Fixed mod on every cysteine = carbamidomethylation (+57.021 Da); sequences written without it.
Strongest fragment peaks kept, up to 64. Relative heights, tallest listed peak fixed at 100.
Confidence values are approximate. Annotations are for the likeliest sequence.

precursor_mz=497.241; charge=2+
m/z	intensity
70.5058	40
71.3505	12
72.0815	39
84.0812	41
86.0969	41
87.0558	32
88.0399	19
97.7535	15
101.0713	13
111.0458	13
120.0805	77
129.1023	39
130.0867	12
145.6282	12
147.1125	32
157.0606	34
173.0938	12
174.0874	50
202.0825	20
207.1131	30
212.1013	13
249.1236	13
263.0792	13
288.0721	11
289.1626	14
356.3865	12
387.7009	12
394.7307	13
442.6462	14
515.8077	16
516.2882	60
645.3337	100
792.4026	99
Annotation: imm V at 72.0815, a1 at 87.0558, imm Q at 101.0713, imm F at 120.0805, a2 at 174.0874, b2 at 202.0825, y2 at 289.1626, y6-H2O 2+ at 387.7009, y4 at 516.2882, y5 at 645.3337, y6 at 792.4026
Best match: NSFEQVNR, probability 0.98
PTMs: none
Monoisotopic mass: 992.4676 Da
Taxon: Flavobacterium johnsoniae

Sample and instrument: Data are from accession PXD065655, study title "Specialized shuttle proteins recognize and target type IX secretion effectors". Species: Flavobacterium johnsoniae. Experimental condition: strain: CJ1827 (streptomycin-resistant derivative of ATCC 17061); material: cell lysate; medium: Casitone Yeast Extract (CYE); extract: anti-GFP co-immunoprecipitation after DSSO cross-linking. Proteolytic enzyme: trypsin. What were the spectra measured on? Q Exactive Plus. Fragment peaks have been charge-reduced to 1+ wherever their charge could be determined.